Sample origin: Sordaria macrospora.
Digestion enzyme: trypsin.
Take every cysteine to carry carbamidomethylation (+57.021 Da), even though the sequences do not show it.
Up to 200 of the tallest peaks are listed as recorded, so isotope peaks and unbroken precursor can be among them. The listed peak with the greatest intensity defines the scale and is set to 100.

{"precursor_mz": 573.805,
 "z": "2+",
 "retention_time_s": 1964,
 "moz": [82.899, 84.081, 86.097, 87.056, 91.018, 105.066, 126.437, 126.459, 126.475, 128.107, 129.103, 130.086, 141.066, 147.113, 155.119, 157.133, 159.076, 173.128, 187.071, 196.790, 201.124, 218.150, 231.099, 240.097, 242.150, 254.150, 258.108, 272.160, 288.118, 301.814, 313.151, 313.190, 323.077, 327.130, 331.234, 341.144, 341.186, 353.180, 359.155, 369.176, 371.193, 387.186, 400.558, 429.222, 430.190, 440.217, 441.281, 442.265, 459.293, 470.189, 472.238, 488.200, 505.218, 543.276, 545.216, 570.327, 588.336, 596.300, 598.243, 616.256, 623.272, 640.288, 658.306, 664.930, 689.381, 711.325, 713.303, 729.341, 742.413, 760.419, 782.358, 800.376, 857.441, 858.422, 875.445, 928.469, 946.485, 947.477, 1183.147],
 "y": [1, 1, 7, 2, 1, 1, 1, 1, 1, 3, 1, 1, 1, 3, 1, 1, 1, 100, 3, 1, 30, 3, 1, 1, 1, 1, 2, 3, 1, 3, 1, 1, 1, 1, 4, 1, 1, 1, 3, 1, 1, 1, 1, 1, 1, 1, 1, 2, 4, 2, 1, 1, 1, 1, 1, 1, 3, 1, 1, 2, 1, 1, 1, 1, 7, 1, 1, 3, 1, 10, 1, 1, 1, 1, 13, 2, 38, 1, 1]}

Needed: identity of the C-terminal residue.
K, lysine.

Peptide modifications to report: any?
Negative.

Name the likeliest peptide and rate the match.
1) SIADATEQLAK (prob. 99%)

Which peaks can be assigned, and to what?
immonium K-NH3 84.08
immonium L/I 86.10
y1-H2O 129.10
y1-NH3 130.09
y1 147.11
AD-CO internal 159.08
a2 173.13
AD internal 187.07
b2 201.12
y2 218.15
TE internal 231.10
EQ-H2O internal 240.10
QL internal 242.15
b3-H2O 254.15
EQ internal 258.11
b3 272.16
DAT internal 288.12
QLA internal 313.19
y3 331.23
TEQ-H2O internal 341.14
EQL-H2O internal 353.18
TEQ internal 359.16
b4-H2O 369.18
EQL internal 371.19
b4 387.19
y8-H2O^2+ 429.22
ATEQ internal 430.19
b5-H2O 440.22
y4-H2O 441.28
y4-NH3 442.27
y4 459.29
TEQL internal 472.24
y5-H2O 570.33
y5 588.34
y6 689.38
y7-H2O 742.41
y7 760.42
y8-H2O 857.44
y8-NH3 858.42
y8 875.45
y9-H2O 928.47
y9 946.49

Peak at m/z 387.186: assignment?
m/z 387.186 = b4; the first 4 residues (SIAD), charge 1+.

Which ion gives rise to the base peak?
The m/z 173.128 peak is a2, meaning the first 2 residues (SI), charge 1+, minus CO.

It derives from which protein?
Coatomer subunit gamma (SMACR_05435, A0A8S8ZPL8), residues 837 to 847.

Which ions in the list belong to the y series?
y1, y2, y3, y4, y5, y6, y7, y8 and y9.